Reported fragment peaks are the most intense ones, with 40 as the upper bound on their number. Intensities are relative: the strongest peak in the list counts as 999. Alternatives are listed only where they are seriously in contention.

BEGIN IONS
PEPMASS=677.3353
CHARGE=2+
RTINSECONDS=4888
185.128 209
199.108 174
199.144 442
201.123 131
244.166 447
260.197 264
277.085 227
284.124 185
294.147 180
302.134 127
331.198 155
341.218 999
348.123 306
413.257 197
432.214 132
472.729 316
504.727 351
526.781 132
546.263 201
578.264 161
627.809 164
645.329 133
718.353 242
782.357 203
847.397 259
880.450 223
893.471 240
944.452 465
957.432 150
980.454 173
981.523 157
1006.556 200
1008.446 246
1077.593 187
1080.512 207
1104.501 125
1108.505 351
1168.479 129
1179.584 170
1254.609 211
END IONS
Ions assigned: {"y2": 260.197, "y7": 893.471, "y8": 1006.556, "y9": 1077.593, "b2": 277.085, "b3": 348.123, "b3-CH4SO": 284.124}
Likeliest peptide: M[Oxidation]EAIDKQFDLK (90%)
Mods: oxidation on M1
Formula: C59H96N14O20S
Share of listed intensity explained: 17%
Source protein: DNA-directed RNA polymerase subunit beta (rpoB, Q8KG15)
Residues: 942-952
Organism: Chlorobaculum tepidum
Neutral mass: 1352.656 Da
Order taken from the database: M1-E2, D5-D9, L10-K11

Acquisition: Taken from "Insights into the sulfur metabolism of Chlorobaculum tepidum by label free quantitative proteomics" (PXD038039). The biological material was derived from Chlorobaculum tepidum TLS. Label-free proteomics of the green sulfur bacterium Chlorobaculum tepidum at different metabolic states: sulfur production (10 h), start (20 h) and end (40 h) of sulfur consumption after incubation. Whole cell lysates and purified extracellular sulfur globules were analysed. Sample details: material: whole cell lysate; time: 40 hours post incubation. The digest was prepared with trypsin. The spectra were recorded with HCD fragmentation.